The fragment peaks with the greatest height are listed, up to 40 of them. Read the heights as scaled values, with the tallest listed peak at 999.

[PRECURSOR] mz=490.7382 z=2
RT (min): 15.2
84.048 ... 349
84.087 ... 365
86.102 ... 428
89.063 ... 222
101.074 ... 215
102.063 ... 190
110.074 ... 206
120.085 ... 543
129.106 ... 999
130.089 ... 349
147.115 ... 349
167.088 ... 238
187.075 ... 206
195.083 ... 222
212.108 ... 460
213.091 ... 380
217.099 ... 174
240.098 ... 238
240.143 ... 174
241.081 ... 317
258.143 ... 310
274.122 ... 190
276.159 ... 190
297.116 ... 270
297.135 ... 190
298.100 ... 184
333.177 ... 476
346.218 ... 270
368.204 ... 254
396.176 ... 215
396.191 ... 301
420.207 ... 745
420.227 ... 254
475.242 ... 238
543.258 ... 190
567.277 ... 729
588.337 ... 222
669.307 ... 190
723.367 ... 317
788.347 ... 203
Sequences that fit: {"QEGVFSGEK": "99%"}
PTMs: none
Chemical formula: C42H65N11O16
Precursor error: +0.8 ppm
Explained intensity: 37%
Backbone bonds with an ion: 6 of 8
Source protein: Probable nicotinate-nucleotide pyrophosphorylase [carboxylating] (nadC, O25909)
Protein positions: 39-47
Organism: Helicobacter pylori
Order not fixed by the main ion series: Q1-E2, G3-V4
Identified fragments:
84.048 ... 349 "unknown"
84.087 ... 365 "unknown"
86.102 ... 428 "unknown"
89.063 ... 222 "unknown"
101.074 ... 215 "unknown"
102.063 ... 190 "unknown"
110.074 ... 206 "unknown"
120.085 ... 543 "unknown"
129.106 ... 999 "unknown"
130.089 ... 349 "unknown"
147.115 ... 349 "y1+"
167.088 ... 238 "unknown"
187.075 ... 206 "unknown"
195.083 ... 222 "unknown"
212.108 ... 460 "unknown"
213.091 ... 380 "unknown"
217.099 ... 174 "unknown"
240.098 ... 238 "b2-H2O+"
240.143 ... 174 "unknown"
241.081 ... 317 "b2-NH3+"
258.143 ... 310 "y2-H2O+"
274.122 ... 190 "unknown"
276.159 ... 190 "y2+"
297.116 ... 270 "b3-H2O+"
297.135 ... 190 "unknown"
298.100 ... 184 "b3-NH3+"
333.177 ... 476 "y3+"
346.218 ... 270 "unknown"
368.204 ... 254 "unknown"
396.176 ... 215 "unknown"
396.191 ... 301 "b4-H2O+"
420.207 ... 745 "y4+"
420.227 ... 254 "unknown"
475.242 ... 238 "unknown"
543.258 ... 190 "b5-H2O+"
567.277 ... 729 "y5+"
588.337 ... 222 "unknown"
669.307 ... 190 "unknown"
723.367 ... 317 "y7+"
788.347 ... 203 "unknown"

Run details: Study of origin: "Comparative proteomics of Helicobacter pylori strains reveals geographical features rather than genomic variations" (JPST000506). Experimental condition: organism: Helicobacter pylori. Proteins were digested with trypsin.